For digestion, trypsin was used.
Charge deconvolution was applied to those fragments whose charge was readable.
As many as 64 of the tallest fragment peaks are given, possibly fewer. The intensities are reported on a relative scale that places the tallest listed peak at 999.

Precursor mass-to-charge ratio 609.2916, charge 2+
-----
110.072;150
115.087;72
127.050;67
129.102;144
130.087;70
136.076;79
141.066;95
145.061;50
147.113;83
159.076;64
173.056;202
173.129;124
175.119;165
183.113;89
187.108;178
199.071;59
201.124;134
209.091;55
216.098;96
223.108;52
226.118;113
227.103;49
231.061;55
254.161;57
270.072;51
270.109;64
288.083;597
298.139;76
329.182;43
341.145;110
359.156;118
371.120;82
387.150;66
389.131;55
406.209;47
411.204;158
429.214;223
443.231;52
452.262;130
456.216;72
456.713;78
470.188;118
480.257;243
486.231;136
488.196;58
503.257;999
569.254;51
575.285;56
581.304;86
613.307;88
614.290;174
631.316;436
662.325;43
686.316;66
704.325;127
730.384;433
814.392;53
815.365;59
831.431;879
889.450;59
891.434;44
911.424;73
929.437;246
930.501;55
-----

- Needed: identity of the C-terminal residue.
  Residue: arginine (R).

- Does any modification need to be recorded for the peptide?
  No, none.

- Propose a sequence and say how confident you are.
  * GDDVTVQPGSSR, near certain, 99%

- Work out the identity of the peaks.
  - 145.06: a2
- 173.06: b2
- 173.13: int. VT-CO
- 175.12: y1
- 183.11: int. VT-H2O
- 201.12: int. VT
- 226.12: int. QP
- 231.06: int. DD
- 270.07: b3-H2O
- 288.08: b3
- 329.18: int. TVQ
- 359.16: a4
- 387.15: b4
- 406.21: y4
- 470.19: b5-H2O
- 486.23: y5-NH3
- 488.20: b5
- 503.26: y5
- 569.25: b6-H2O
- 613.31: y6-H2O
- 614.29: y6-NH3
- 631.32: y6
- 730.38: y7
- 831.43: y8
- 930.50: y9

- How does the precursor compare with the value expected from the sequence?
  Theoretical m/z 609.2915; mass error +0.2 ppm.

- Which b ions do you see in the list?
  b2, b3, b4 and b5.

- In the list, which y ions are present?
  y1, y4, y5, y6, y7, y8 and y9.